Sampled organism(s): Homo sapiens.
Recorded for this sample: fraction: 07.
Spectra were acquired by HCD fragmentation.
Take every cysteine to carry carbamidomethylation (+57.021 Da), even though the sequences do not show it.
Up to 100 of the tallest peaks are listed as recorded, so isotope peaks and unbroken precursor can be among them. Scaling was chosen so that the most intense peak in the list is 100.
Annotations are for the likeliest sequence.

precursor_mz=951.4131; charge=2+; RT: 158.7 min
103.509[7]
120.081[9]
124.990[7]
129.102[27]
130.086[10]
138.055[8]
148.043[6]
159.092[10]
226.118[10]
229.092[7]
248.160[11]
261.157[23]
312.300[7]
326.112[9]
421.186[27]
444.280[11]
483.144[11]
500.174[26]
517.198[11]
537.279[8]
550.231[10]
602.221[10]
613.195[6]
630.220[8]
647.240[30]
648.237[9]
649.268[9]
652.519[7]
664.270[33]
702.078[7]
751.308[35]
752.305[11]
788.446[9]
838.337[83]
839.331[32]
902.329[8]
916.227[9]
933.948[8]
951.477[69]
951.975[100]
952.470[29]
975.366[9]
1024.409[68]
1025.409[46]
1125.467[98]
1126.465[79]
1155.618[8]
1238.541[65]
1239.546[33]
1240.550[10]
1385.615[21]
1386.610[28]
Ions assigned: 261.157 y2 +NK, 421.186 y3 +C, 550.231 y4 +E, 751.308 y6 +SN, 838.337 y7 +S, 1024.409 y8 +W, 1125.467 y9 +T, 1385.615 y11 +FL, 517.198 b5, 664.270 b6 +F, 1238.541 b11, 129.102 y1-H2O, 130.086 y1-NH3, 500.174 b5-NH3, 647.240 b6-NH3, 229.092 NN internal, 120.081 immonium F, 159.092 immonium W, 648.237 b6-NH3 isotope, 752.305 y6 isotope, 1025.409 y8 isotope, 1126.465 y9 isotope, 1239.546 b11 isotope, 1240.550 b11 2nd isotope, 1386.610 y11 isotope
Best hit: SSNNNFLTWSSNECNK
Conf.: high
Modified residues: only the fixed ones
Backbone bonds with an ion: 10 of 15
Protein: Regenerating islet-derived protein 4 (REG4, Q9BYZ8)